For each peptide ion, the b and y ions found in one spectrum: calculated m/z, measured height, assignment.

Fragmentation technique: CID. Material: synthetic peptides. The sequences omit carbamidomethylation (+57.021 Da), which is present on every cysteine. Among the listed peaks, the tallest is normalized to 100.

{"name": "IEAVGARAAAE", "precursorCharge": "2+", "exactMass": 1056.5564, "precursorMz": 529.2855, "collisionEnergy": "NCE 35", "peaks": [[219.098, 20, "y2"], [243.134, 38, "b2"], [290.135, 2, "y3"], [314.171, 34, "b3"], [349.203, 2, "b7²⁺"], [361.172, 6, "y4"], [384.722, 2, "b8²⁺"], [408.222, 7, "y9²⁺"], [413.239, 28, "b4"], [420.240, 10, "b9²⁺"], [455.759, 23, "b10²⁺"], [470.261, 5, "b5"], [472.743, 12, "y10²⁺"], [517.273, 10, "y5"], [541.298, 3, "b6"], [588.310, 14, "y6"], [645.331, 100, "y7"], [697.399, 10, "b7"], [744.400, 29, "y8"], [768.436, 7, "b8"], [815.437, 87, "y9"], [839.473, 49, "b9"], [910.510, 25, "b10"], [944.480, 4, "y10"]]}

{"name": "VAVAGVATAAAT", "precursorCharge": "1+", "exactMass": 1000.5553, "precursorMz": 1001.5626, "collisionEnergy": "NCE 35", "peaks": [[398.240, 1, "b5"], [497.308, 2, "b6"], [568.345, 8, "b7"], [669.393, 5, "b8"], [732.389, 2, "y9"], [740.430, 33, "b9"], [811.467, 66, "b10"], [831.457, 1, "y10"], [882.504, 100, "b11"]]}

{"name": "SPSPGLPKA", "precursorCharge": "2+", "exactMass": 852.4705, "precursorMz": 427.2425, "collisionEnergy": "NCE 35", "peaks": [[185.092, 46, "b2"], [218.150, 4, "y2"], [272.124, 19, "b3"], [291.684, 21, "y6²⁺"], [315.203, 66, "y3"], [335.200, 100, "y7²⁺"], [369.177, 3, "b4"], [382.719, 13, "b8²⁺"], [383.727, 41, "y8²⁺"], [485.308, 16, "y5"], [539.282, 49, "b6"], [582.361, 87, "y6"], [636.335, 6, "b7"], [669.393, 51, "y7"], [764.430, 3, "b8"]]}

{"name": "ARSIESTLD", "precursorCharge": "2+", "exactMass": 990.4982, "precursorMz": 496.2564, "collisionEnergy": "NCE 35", "peaks": [[228.146, 2, "b2"], [247.129, 11, "y2"], [315.178, 14, "b3"], [348.177, 4, "y3"], [373.196, 12, "b7²⁺"], [428.262, 7, "b4"], [429.738, 100, "b8²⁺"], [435.209, 11, "y4"], [460.738, 5, "y8²⁺"], [557.304, 17, "b5"], [564.251, 5, "y5"], [644.336, 7, "b6"], [677.335, 2, "y6"], [745.384, 39, "b7"], [764.367, 2, "y7"], [858.468, 19, "b8"]]}

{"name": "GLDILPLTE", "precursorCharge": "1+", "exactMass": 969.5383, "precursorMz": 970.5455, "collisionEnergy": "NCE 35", "peaks": [[399.224, 4, "b4"], [459.245, 100, "y4"], [512.308, 13, "b5"], [572.329, 14, "y5"], [609.361, 6, "b6"], [685.413, 3, "y6"], [722.445, 22, "b7"], [800.440, 2, "y7"], [823.492, 83, "b8"], [913.524, 2, "y8"]]}

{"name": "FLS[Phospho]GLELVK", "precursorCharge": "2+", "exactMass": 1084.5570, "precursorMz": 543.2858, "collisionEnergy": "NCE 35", "peaks": [[244.658, 2, "y4²⁺"], [246.181, 7, "y2"], [261.160, 45, "b2"], [329.710, 8, "y6²⁺"], [359.265, 13, "y3"], [428.158, 18, "b3"], [485.180, 7, "b4"], [488.308, 19, "y4"], [598.264, 2, "b5"], [601.392, 5, "y5"], [658.413, 32, "y6"], [727.306, 66, "b6"], [825.412, 100, "y7"], [840.390, 6, "b7"], [938.496, 4, "y8"], [939.459, 5, "b8"]]}

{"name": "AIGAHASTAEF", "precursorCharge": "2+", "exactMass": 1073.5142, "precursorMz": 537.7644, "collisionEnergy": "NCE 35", "peaks": [[166.086, 18, "y1"], [185.128, 4, "b2"], [242.150, 3, "b3"], [295.129, 12, "y2"], [313.187, 3, "b4"], [366.166, 4, "y3"], [381.674, 1, "y7²⁺"], [390.704, 3, "b9²⁺"], [445.704, 11, "y9²⁺"], [450.246, 4, "b5"], [455.225, 74, "b10²⁺"], [467.214, 3, "y4"], [502.246, 5, "y10²⁺"], [521.283, 7, "b6"], [554.246, 2, "y5"], [608.315, 7, "b7"], [625.283, 3, "y6"], [709.363, 10, "b8"], [762.342, 6, "y7"], [780.400, 38, "b9"], [833.379, 2, "y8"], [890.400, 21, "y9"], [909.442, 100, "b10"]]}

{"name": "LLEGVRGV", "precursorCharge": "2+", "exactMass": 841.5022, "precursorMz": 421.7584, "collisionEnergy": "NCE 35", "peaks": [[175.108, 2, "y2"], [227.175, 43, "b2"], [308.674, 3, "y6²⁺"], [331.209, 5, "y3"], [356.218, 12, "b3"], [363.219, 2, "b7²⁺"], [365.216, 3, "y7²⁺"], [413.239, 18, "b4"], [430.277, 3, "y4"], [487.299, 27, "y5"], [512.308, 3, "b5"], [616.341, 100, "y6"], [668.409, 3, "b6"], [729.425, 4, "y7"]]}

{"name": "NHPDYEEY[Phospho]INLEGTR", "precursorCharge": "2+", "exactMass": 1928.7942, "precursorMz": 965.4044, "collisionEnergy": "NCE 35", "peaks": [[333.188, 10, "y3"], [349.162, 2, "b3"], [401.725, 2, "y7²⁺"], [443.172, 1, "b7²⁺"], [462.231, 22, "y4"], [464.189, 9, "b4"], [523.239, 2, "y8²⁺"], [564.687, 3, "b8²⁺"], [575.315, 9, "y5"], [587.761, 3, "y9²⁺"], [627.252, 8, "b5"], [652.282, 4, "y10²⁺"], [678.251, 3, "b10²⁺"], [689.358, 21, "y6"], [733.814, 3, "y11²⁺"], [734.793, 3, "b11²⁺"], [756.295, 11, "b6"], [791.327, 6, "y12²⁺"], [799.314, 2, "b12²⁺"], [802.442, 17, "y7"], [827.825, 4, "b13²⁺"], [839.853, 73, "y13²⁺"], [878.349, 4, "b14²⁺"], [885.337, 16, "b7"], [908.383, 32, "y14²⁺"], [1045.471, 19, "y8"], [1128.367, 4, "b8"], [1174.514, 17, "y9"], [1241.451, 12, "b9"], [1303.557, 9, "y10"], [1355.494, 3, "b10"], [1466.620, 21, "y11"], [1468.578, 13, "b11"], [1581.647, 17, "y12"], [1597.621, 9, "b12"], [1678.700, 100, "y13"], [1755.690, 4, "b14"]]}

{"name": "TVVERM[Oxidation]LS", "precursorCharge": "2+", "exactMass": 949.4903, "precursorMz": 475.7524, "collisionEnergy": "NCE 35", "peaks": [[201.123, 33, "b2"], [219.134, 2, "y2"], [300.192, 7, "b3"], [366.169, 7, "y3"], [375.694, 29, "y6²⁺"], [423.231, 55, "b7²⁺"], [425.229, 2, "y7²⁺"], [429.234, 3, "b4"], [522.270, 7, "y4"], [585.336, 2, "b5"], [651.313, 21, "y5"], [732.371, 9, "b6"], [750.381, 100, "y6"], [845.455, 4, "b7"]]}

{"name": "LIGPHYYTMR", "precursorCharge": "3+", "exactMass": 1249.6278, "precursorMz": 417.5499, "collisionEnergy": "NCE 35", "peaks": [[175.119, 1, "y1"], [227.175, 8, "b2"], [435.700, 2, "y6²⁺"], [484.226, 2, "y7²⁺"], [512.737, 100, "y8²⁺"], [569.279, 11, "y9²⁺"], [570.270, 2, "y4"]]}

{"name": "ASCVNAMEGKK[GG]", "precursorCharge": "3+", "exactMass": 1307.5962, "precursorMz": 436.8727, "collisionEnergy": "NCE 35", "peaks": [[131.081, 1, "y1²⁺"], [159.076, 8, "b2"], [223.640, 2, "y3²⁺"], [261.156, 2, "y1"], [288.161, 4, "y4²⁺"], [319.107, 4, "b3"], [353.681, 12, "y5²⁺"], [389.251, 8, "y2"], [418.175, 63, "b4"], [446.272, 34, "y3"], [495.755, 29, "y8²⁺"], [524.731, 3, "b10²⁺"], [532.218, 5, "b5"], [575.315, 100, "y4"], [603.255, 31, "b6"], [619.287, 12, "y10²⁺"], [706.355, 6, "y5"], [734.296, 3, "b7"], [777.392, 1, "y6"]]}

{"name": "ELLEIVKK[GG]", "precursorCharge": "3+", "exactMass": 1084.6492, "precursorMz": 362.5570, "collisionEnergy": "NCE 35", "peaks": [[195.129, 12, "y2²⁺"], [243.134, 12, "b2"], [244.663, 12, "y3²⁺"], [261.156, 7, "y1"], [301.205, 100, "y4²⁺"], [365.727, 16, "y5²⁺"], [389.251, 12, "y2"], [413.258, 3, "b7²⁺"], [422.269, 51, "y6²⁺"], [488.319, 4, "y3"], [598.345, 5, "b5"], [601.403, 2, "y4"]]}